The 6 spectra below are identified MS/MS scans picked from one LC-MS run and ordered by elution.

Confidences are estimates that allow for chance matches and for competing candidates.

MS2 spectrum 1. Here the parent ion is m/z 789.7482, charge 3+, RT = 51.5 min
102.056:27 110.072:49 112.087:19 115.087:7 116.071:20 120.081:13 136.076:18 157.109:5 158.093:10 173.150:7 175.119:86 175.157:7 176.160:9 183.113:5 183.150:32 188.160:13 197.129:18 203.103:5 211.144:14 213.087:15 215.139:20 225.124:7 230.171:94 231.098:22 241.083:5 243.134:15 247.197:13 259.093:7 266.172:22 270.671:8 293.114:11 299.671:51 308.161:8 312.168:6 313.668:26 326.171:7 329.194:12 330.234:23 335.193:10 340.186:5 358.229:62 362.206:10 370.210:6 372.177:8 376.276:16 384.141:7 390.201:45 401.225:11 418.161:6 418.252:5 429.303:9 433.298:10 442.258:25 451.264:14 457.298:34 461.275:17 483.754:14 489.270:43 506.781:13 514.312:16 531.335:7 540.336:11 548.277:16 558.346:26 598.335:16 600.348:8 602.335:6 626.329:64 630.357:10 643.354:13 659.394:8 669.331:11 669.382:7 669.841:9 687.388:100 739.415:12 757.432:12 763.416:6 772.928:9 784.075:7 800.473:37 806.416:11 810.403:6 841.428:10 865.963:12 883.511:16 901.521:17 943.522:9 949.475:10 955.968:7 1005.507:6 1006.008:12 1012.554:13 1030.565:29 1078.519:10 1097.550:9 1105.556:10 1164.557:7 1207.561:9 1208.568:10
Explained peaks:
mz,ion
175.119,y1 +R
418.252,y3 +SR
531.335,y4 +I
266.172,y4++
483.754,y7++ +E[Methyl]YE
548.277,y8++ +E
955.968,y15++
1005.507,y16++ +V
358.229,b1 +[TMT6plex]-Q
457.298,b2 +V
558.346,b3 +T
687.388,b4 +E
800.473,b5 +I
901.521,b6 +T
1030.565,b7 +E
157.109,y1-H2O
158.093,y1-NH3
401.225,y3-NH3
514.312,y4-NH3
643.354,y5-NH3
806.416,y6-NH3
949.475,y7-NH3
1078.519,y8-NH3
1207.561,y9-NH3
540.336,b3-H2O
669.382,b4-H2O
883.511,b6-H2O
1012.554,b7-H2O
330.234,a1
429.303,a2
659.394,a4
784.075,precursor-NH3+++
372.177,internal EIE
102.056,immonium E
112.087,immonium R-NH3
136.076,immonium Y
230.171,intact tag
1006.008,y16++ isotope
1208.568,y9-NH3 isotope
Ranked matches: {"[TMT6plex]-QVTEITEIEEE[Methyl]YEISRR": "fairly high, 85%"}
Formula: C99[13C]4H168N25[15N]O37
Order not shown by the fragments: I8-E9, E11-E13, S15-R16

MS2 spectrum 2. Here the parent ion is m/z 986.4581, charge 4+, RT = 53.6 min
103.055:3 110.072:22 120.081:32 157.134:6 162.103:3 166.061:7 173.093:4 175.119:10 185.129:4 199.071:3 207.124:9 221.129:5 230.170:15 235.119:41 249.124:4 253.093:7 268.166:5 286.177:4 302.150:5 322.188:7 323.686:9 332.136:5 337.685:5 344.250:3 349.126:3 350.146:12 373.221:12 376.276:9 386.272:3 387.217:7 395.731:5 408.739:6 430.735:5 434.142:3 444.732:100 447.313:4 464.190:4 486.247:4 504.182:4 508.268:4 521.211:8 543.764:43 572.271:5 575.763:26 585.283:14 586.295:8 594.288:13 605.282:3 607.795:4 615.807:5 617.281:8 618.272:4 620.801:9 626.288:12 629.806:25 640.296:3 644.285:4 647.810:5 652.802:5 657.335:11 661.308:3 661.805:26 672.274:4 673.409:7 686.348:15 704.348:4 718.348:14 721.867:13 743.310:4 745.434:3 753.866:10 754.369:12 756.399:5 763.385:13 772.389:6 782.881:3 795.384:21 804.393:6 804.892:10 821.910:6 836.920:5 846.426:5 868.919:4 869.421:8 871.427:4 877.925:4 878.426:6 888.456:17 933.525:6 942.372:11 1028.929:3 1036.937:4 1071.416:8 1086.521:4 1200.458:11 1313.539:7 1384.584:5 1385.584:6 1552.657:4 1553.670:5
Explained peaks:
mz,ion
175.119,y1 +R
322.188,y2 +F
508.268,y3 +W
942.372,y6 +C[Carbamidomethyl]C[Carbamidomethyl]N
1071.416,y7 +E
1200.458,y8 +E
1313.539,y9 +I
1384.584,y10 +A
1552.657,y12 +PA
1036.937,y17++
386.272,b1 +[TMT6plex]-R
337.685,b4++ +GC[Carbamidomethyl]A
387.217,b5++ +V
888.456,b6 +D
444.732,b6++
575.763,b8++ +M[Oxidation]D
626.288,b9++ +T
661.805,b10++ +A
718.348,b11++ +L
753.866,b12++ +A
804.393,b13++ +T
877.925,b14++ +F
605.282,y4-NH3
586.295,b3-NH3
657.335,b4-NH3
756.399,b5-NH3
871.427,b6-NH3
1086.521,b8-CH4SO
617.281,b9-H2O++
652.802,b10-H2O++
795.384,b13-H2O++
868.919,b14-H2O++
157.134,internal AL-CO
173.093,internal TA
185.129,internal AL
207.124,internal PH-CO
221.129,internal TF-CO
235.119,internal PH
249.124,internal TF
253.093,internal HD
268.166,internal TAL-H2O
286.177,internal TAL
350.146,internal PHD
464.190,internal PHDN
521.211,internal PHDNG
110.072,immonium H
120.081,immonium F
230.170,intact tag
754.369,b12++ isotope
804.892,b13++ isotope
869.421,b14-H2O++ isotope
878.426,b14++ isotope
1385.584,y10 isotope
1553.670,y12 isotope
Ranked matches: {"[TMT6plex]-RGC[Carbamidomethyl]AVDM[Oxidation]DTALATFIPHDNGPAAIEEC[Carbamidomethyl]C[Carbamidomethyl]NWFR via the M+3 peak": "high, 98%"}
Formula: C165[13C]4H256N47[15N]O53S4
Order not shown by the fragments: G2-A4, M7-D8, P16-G20, P21-A22, C27-N29

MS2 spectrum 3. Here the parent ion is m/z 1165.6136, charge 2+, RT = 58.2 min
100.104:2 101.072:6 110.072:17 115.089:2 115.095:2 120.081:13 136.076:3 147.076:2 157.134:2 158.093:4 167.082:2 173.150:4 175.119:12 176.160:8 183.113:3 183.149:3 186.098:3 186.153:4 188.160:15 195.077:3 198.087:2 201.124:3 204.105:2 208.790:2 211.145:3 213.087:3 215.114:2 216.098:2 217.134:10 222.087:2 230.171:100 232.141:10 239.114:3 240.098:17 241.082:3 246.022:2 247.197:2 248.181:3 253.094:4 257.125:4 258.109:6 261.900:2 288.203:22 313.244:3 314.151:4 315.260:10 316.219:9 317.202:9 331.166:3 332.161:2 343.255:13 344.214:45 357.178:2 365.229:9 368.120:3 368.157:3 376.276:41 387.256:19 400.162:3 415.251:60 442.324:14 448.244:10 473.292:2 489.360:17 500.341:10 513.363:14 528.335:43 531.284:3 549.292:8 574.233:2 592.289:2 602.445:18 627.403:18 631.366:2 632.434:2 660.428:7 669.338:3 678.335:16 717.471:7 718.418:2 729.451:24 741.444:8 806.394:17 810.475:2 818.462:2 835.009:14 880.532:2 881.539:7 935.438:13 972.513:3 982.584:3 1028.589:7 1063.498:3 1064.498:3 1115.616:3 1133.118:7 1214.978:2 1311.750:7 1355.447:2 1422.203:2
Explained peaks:
mz,ion
376.276,y1 +K[TMT6plex]
489.360,y2 +I
602.445,y3 +I
717.471,y4 +D
880.532,y5 +Y
344.214,b1 +[TMT6plex]-N
415.251,b2 +A
528.335,b3 +I
627.403,b4 +V
741.444,b5 +N
972.513,b7 +C[Carbamidomethyl]A
316.219,a1
387.256,a2
500.341,a3
136.076,immonium Y
230.171,intact tag
881.539,y5 isotope
Ranked matches: {"[TMT6plex]-NAIVNC[Carbamidomethyl]AEM[Oxidation]VTYDIIK[TMT6plex] via the M+2 peak": "fairly high, 90%"}
Formula: C96[13C]8H172N22[15N]2O31S2
Order not shown by the fragments: C6-A7, E8-T11

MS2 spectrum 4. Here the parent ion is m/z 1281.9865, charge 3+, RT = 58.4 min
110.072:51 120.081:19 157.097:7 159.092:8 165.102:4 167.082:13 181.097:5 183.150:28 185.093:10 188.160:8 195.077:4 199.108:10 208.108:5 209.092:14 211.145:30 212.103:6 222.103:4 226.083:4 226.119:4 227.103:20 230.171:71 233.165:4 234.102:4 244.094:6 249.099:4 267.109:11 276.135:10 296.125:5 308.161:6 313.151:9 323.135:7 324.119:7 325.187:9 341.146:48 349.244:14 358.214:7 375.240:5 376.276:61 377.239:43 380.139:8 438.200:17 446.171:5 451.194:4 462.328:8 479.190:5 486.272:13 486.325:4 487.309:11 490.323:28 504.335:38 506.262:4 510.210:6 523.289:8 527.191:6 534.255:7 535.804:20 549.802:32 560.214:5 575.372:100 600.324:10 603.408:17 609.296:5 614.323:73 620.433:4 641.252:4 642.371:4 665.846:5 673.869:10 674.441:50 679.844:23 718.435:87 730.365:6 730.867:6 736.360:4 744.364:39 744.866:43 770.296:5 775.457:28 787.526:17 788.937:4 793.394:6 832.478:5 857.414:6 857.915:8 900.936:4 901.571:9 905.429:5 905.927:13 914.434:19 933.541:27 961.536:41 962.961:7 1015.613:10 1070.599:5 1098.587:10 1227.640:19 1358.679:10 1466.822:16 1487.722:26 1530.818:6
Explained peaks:
mz,ion
376.276,y1 +K[TMT6plex]
504.335,y2 +Q
575.372,y3 +A
674.441,y4 +V
787.526,y5 +L
901.571,y6 +N
1015.613,y7 +N
673.869,y10++ +PSM[Oxidation]
1530.818,y12 +PS
377.239,b1 +[TMT6plex]-F
490.323,b2 +I
603.408,b3 +L
718.435,b4 +D
775.457,b5 +G
961.536,b6 +W
1098.587,b7 +H
549.802,b7++
1227.640,b8 +E
614.323,b8++
1358.679,b9 +M
679.844,b9++
1487.722,b10 +E
744.364,b10++
857.414,b12++ +PE
914.434,b13++ +N
962.961,b14++ +P
486.325,y2-H2O
487.309,y2-NH3
1466.822,y12-CH4SO
905.429,b13-H2O++
905.927,b13-NH3++
349.244,a1
462.328,a2
933.541,a6
1070.599,a7
157.097,internal PS-CO
167.082,internal PS-H2O
183.150,internal PL-CO
185.093,internal PS
199.108,internal EP-CO
209.092,internal EP-H2O
211.145,internal PL
212.103,internal NP
226.083,internal EN-H2O
226.119,internal QP
227.103,internal EP
244.094,internal EN
249.099,internal HE-H2O
267.109,internal HE
276.135,internal FQ
313.151,internal QPS
323.135,internal PEN-H2O
325.187,internal NPL
341.146,internal PEN
358.214,internal PLF
438.200,internal PENP
446.171,internal PSM[Oxidation]N
486.272,internal PLFQ
510.210,internal GWHE
527.191,internal HEME
560.214,internal PSM[Oxidation]NN
110.072,immonium H
120.081,immonium F
159.092,immonium W
230.171,intact tag
744.866,b10++ isotope
857.915,b12++ isotope
Ranked matches: {"[TMT6plex]-FILDGWHEMEPENPLFQPSPSM[Oxidation]NNLVAQK[TMT6plex] via the M+1 peak": "fairly high, 90%", "[TMT6plex]-FILDGWHEMEPENPLFQPSP[Oxidation]SMNNLVAQK[TMT6plex] via the M+1 peak": "very low, 5%"}
These differ only in where the modification sits.
Formula: C168[13C]8H266N40[15N]2O50S2
Order not shown by the fragments: P11-E12, L15-Q17, P18-S19, P20-M22

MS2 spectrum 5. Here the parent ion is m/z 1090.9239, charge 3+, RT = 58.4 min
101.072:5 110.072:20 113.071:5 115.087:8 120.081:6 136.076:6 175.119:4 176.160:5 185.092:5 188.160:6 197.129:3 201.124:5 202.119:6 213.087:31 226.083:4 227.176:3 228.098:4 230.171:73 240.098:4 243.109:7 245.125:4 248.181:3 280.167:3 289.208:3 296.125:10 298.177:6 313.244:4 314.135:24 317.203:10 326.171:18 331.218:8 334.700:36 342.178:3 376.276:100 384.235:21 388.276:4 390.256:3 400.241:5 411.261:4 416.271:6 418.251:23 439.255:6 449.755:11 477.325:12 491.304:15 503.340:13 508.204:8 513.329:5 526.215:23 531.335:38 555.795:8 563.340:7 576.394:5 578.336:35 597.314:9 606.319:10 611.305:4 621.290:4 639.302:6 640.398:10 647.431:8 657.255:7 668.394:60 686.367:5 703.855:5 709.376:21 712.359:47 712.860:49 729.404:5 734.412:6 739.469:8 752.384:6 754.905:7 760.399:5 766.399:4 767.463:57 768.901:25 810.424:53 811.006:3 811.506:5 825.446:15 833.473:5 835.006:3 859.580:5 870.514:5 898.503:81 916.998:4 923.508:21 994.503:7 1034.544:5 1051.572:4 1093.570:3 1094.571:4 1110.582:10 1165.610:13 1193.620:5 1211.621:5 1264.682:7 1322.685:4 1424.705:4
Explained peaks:
mz,ion
376.276,y1 +K[TMT6plex]
491.304,y2 +D
578.336,y3 +S
709.376,y4 +M
810.424,y5 +T
923.508,y6 +I
1051.572,y7 +Q
1165.610,y8 +N
1264.682,y9 +V
331.218,b1 +[TMT6plex]-T
418.251,b2 +S
531.335,b3 +I
668.394,b4 +H
334.700,b4++
767.463,b5 +V
384.235,b5++
898.503,b6 +M
449.755,b6++
1110.582,b8 +PD
555.795,b8++
1211.621,b9 +T
606.319,b9++
712.359,b11++ +PD
768.901,b12++ +I
825.446,b13++ +L
1034.544,y7-NH3
400.241,b2-H2O
513.329,b3-H2O
1193.620,b9-H2O
597.314,b9-H2O++
390.256,a2
503.340,a3
640.398,a4
739.469,a5
870.514,a6
185.092,internal PD-CO
201.124,internal SI
213.087,internal PD
227.176,internal IL
243.109,internal NQ
296.125,internal PDT-H2O
314.135,internal PDT
326.171,internal PDI
342.178,internal VNQ
439.255,internal PDIL
526.215,internal PDTPD
639.302,internal PDTPDI
101.072,immonium Q
110.072,immonium H
230.171,intact tag
712.860,b11++ isotope
Ranked matches: {"[TMT6plex]-TSIHVMPDTPDILLSRVNQITMSDK[TMT6plex] via the M+1 peak": "fairly high, 90%", "[TMT6plex]-TSIHVMPDTPDILLSRVN[Deamidated]QITMSDK[TMT6plex]": "very low, 5%"}
A deamidated peptide is hard to tell from a heavier isotope of the unmodified one.
Formula: C136[13C]8H243N35[15N]2O44S2
Order not shown by the fragments: P7-D8, P10-D11, L14-R16

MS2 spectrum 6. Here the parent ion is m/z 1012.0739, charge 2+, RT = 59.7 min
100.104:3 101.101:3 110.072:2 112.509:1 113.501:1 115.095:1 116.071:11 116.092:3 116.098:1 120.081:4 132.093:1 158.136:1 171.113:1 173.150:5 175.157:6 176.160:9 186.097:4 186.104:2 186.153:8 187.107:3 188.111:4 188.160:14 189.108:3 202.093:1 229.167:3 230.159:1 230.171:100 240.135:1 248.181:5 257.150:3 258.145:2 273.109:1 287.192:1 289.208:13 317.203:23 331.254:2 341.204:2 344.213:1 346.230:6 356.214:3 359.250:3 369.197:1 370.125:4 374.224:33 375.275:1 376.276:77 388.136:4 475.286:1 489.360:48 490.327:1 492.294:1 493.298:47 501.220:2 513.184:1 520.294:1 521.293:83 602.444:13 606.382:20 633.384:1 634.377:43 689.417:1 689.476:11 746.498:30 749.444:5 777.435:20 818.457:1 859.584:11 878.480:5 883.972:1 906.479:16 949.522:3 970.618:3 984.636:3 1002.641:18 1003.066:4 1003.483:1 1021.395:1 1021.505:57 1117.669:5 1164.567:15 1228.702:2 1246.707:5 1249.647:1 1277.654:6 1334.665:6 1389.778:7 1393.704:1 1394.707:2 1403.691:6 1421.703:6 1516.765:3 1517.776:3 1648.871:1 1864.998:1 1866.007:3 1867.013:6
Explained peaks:
mz,ion
376.276,y1 +K[TMT6plex]
489.360,y2 +L
602.444,y3 +I
689.476,y4 +S
746.498,y5 +G
859.584,y6 +L
1002.641,y7 +E[Methyl]
1117.669,y8 +D
1246.707,y9 +E
1389.778,y10 +E[Methyl]
317.203,b1 +[TMT6plex]-S
374.224,b2 +G
521.293,b3 +F
634.377,b4 +I
777.435,b5 +E[Methyl]
906.479,b6 +E
1021.505,b7 +D
1164.567,b8 +E[Methyl]
1277.654,b9 +L
1334.665,b10 +G
1421.703,b11 +S
359.250,y1-NH3
984.636,y7-H2O
1228.702,y9-H2O
356.214,b2-H2O
1403.691,b11-H2O
1516.765,b12-H2O
289.208,a1
346.230,a2
493.298,a3
606.382,a4
749.444,a5
878.480,a6
1249.647,a9
1393.704,a11
1003.066,precursor-H2O++
171.113,internal LG
240.135,internal LGS-H2O
257.150,internal IE[Methyl]
258.145,internal LGS
273.109,internal E[Methyl]E
370.125,internal E[Methyl]ED-H2O
388.136,internal E[Methyl]ED
501.220,internal IE[Methyl]ED
120.081,immonium F
230.171,intact tag
1394.707,a11 isotope
1517.776,b12-H2O isotope
Ranked matches: {"[TMT6plex]-SGFIE[Methyl]EDE[Methyl]LGSILK[TMT6plex]": "fairly high, 90%"}
Formula: C86[13C]8H153N17[15N]2O29
Order not shown by the fragments: none

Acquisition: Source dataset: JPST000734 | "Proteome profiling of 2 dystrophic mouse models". Sample from Mus musculus. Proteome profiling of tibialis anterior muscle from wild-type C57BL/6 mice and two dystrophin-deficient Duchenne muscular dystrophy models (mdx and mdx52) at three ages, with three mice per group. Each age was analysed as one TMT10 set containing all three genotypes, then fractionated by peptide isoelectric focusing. Recorded for this sample: strain: C57BL/6 background; material: tibialis anterior muscle; health: mixed: healthy and Duchenne muscular dystrophy models; time: 16 weeks of age; multiplexed genotypes: wild type, mdx, mdx52 (3 mice each); fraction: IEF fraction 43. The proteins had been digested by trypsin. Mass spectrometer: Q Exactive. Fragmentation method: HCD.